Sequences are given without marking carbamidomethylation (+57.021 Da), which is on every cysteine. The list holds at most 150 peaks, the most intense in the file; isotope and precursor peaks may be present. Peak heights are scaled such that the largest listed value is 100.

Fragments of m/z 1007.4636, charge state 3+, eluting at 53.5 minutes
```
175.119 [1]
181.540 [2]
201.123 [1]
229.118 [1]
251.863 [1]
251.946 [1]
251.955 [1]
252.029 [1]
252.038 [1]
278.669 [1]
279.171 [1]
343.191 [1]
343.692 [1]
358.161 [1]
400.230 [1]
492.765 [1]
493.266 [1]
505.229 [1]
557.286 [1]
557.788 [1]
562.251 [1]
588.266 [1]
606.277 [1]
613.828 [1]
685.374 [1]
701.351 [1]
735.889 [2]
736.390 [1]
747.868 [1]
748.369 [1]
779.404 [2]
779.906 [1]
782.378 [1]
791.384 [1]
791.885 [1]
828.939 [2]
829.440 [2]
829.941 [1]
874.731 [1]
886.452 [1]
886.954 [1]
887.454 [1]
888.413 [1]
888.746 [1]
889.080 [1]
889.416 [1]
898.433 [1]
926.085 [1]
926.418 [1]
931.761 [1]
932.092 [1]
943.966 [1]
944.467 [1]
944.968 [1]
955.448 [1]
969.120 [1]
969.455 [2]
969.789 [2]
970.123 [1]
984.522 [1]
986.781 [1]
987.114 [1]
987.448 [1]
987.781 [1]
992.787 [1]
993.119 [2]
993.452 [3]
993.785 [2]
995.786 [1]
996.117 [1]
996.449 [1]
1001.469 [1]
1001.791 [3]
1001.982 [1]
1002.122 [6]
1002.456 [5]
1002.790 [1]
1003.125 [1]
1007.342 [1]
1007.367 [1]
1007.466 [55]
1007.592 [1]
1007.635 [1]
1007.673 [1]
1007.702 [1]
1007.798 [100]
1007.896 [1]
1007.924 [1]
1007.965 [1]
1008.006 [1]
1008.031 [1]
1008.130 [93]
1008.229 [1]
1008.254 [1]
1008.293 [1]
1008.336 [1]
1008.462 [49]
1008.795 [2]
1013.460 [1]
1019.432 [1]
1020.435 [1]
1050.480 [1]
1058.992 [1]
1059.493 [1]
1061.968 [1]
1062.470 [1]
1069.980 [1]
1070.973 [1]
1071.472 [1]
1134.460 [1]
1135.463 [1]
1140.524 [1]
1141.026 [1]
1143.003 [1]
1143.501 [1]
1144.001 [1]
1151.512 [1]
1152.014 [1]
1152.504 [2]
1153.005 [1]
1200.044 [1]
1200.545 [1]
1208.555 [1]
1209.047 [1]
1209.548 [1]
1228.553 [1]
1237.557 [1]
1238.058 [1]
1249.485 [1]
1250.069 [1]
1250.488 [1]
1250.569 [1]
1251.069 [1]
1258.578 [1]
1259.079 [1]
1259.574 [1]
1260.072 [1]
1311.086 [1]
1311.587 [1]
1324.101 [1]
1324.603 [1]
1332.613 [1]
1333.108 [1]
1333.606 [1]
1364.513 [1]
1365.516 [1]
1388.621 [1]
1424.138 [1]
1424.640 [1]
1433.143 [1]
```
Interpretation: DLEFTIYDDDDVSPFLEGLEERPQR and a sodium ion in place of a proton (+21.982 Da), position not fixed by the fragments
ID confidence: 90%
Neutral mass: 3019.369 Da
Ion assignments: y1 (175.119), a2 (201.123), b2 (229.118), y4^2 (278.669), y4^2 M+1 (279.171), y5^2 (343.191), y5^2 M+1 (343.692), b3 (358.161), y3 (400.230), y8^2 (492.765), y8^2 M+1 (493.266), b4 (505.229), y9^2 (557.286), y9^2 M+1 (557.788), b5-18 (588.266), b5 (606.277), y10^2 (613.828), y5 (685.374), b6-18 (701.351), y12^2 (735.889), y12^2 M+1 (736.390), y13^2 (779.404), y13^2 M+1 (779.906), y14^2 (828.939), y14^2 M+1 (829.440), y14^2 M+2 (829.941), y15^2 (886.452), y15^2 M+1 (886.954), y15^2 M+2 (887.454), y22^3 (888.413), y22^3 M+1 (888.746), y22^3 M+2 (889.080), y22^3 M+3 (889.416), y16^2 (943.966), y16^2 M+1 (944.467), y16^2 M+2 (944.968), y24^3 (969.120), y24^3 M+1 (969.455), y24^3 M+2 (969.789), y24^3 M+3 (970.123), y8 (984.522), p-17^3 (1001.791), p-17^3 M+1 (1002.122), p-17^3 M+2 (1002.456), p-17^3 M+3 (1002.790), p^3 (1007.466), b8 (1019.432), b8 M+1 (1020.435), y18^2 (1069.980), b9 (1134.460), b9 M+1 (1135.463), y19-17^2 (1143.003), y19-17^2 M+1 (1143.501), y19-17^2 M+2 (1144.001), y19^2 (1151.512), y19^2 M+1 (1152.014), b10 (1249.485), y21-17^2 (1250.069), b10 M+1 (1250.488), y21-17^2 M+1 (1250.569), y21-17^2 M+2 (1251.069), y21^2 (1258.578), y21^2 M+1 (1259.079), y21^2 M+2 (1259.574), y21^2 M+3 (1260.072), b22^2 (1311.086), b22^2 M+1 (1311.587), b11 (1364.513), b11 M+1 (1365.516)

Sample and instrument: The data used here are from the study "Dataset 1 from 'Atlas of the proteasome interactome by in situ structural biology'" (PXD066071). Sample from Homo sapiens. Cells crosslinked with SDA and UV, streptavidin pull-down, TEV elution, digestion; peptides fractionated by size exclusion (Superdex 30) then SCX; Orbitrap Eclipse, BoxCar acquisition, optional FAIMS. Sample conditions: treatment: in situ SDA crosslinking with UV; fraction: SEC fraction 5. The protease here was trypsin. Recorded on Orbitrap Eclipse.